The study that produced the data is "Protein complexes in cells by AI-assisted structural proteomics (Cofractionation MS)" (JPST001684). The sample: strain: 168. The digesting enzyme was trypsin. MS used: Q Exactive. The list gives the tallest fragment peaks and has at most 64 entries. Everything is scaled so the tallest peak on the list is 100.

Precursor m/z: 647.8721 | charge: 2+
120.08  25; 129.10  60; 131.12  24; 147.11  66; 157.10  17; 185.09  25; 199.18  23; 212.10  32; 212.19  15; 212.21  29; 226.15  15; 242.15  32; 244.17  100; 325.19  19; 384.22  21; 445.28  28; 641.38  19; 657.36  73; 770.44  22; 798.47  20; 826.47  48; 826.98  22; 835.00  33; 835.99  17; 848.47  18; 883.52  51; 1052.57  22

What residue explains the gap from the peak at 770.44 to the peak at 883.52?
A residue mass of 113.08, that of leucine or isoleucine (L/I), matches the observed gap of 113.08.

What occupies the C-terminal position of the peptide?
Lysine, i.e. K.

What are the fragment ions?
  129.10 y1-18
  147.11 y1
  157.10 a2
  185.09 b2
  325.19 int. PNI
  657.36 y6
  770.44 y7
  883.52 y8

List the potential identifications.
1. SPNILLPDANLK (0.99)

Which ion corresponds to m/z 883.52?
Ion: y8. m/z: 883.52. Corresponds to the last 8 residues (LLPDANLK), charge 1+.

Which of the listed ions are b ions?
b2.

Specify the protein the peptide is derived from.
Putative aldehyde dehydrogenase DhaS (dhaS, O34660), residues 271 to 282.

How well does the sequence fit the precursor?
Theoretical m/z = 647.8719, thus error = +0.3 ppm.